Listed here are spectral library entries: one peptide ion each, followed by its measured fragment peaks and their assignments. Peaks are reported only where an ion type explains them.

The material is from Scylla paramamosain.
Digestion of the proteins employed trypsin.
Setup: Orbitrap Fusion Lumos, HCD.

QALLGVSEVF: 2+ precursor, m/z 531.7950
101.07 | 0.05 (a1); 102.06 | 0.22 (imm E); 120.08 | 1.00 (imm F);
166.09 | 0.94 (y1); 172.11 | 0.06 (a2); 182.09 | 0.09 (b2-H2O);
189.09 | 0.08 (internal SE-CO); 199.07 | 0.16 (internal SE-H2O); 200.10 | 0.23 (b2);
201.12 | 0.11 (internal EV-CO); 217.08 | 0.33 (internal SE); 227.18 | 0.05 (internal LL);
229.12 | 0.05 (internal EV); 265.15 | 0.22 (y2); 284.20 | 0.05 (internal LLG);
285.19 | 0.06 (a3); 295.18 | 0.11 (b3-H2O); 296.16 | 0.11 (b3-NH3);
313.19 | 0.53 (b3); 316.15 | 0.08 (internal VSE); 355.23 | 0.06 (internal ALLG);
408.26 | 0.09 (b4-H2O); 409.24 | 0.17 (b4-NH3); 426.27 | 0.11 (b4);
455.30 | 0.06 (a5); 465.28 | 0.17 (b5-H2O); 466.27 | 0.31 (b5-NH3);
483.29 | 0.20 (b5); 554.37 | 0.06 (a6); 564.35 | 0.10 (b6-H2O);
582.36 | 0.10 (b6); 651.38 | 0.11 (b7-H2O); 780.42 | 0.11 (b8-H2O)
Conf.: 99%

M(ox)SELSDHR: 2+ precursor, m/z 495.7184
102.05 | 0.13 (imm E); 110.07 | 1.00 (imm H); 112.09 | 0.07 (imm R-NH3);
157.11 | 0.06 (y1-H2O); 158.09 | 0.10 (y1-NH3); 171.08 | 0.08 (b2-CH4SO);
173.13 | 0.06 (internal LS-CO); 175.12 | 0.58 (y1); 201.12 | 0.13 (internal LS);
207.08 | 0.08 (a2); 235.07 | 0.16 (b2); 300.12 | 0.07 (b3-CH4SO);
312.18 | 0.71 (y2); 364.12 | 0.08 (b3); 514.24 | 0.16 (y4);
609.31 | 0.06 (y5-H2O); 627.32 | 0.21 (y5); 738.35 | 0.08 (y6-H2O);
756.36 | 0.12 (y6); 843.39 | 0.16 (y7)
Conf.: 99%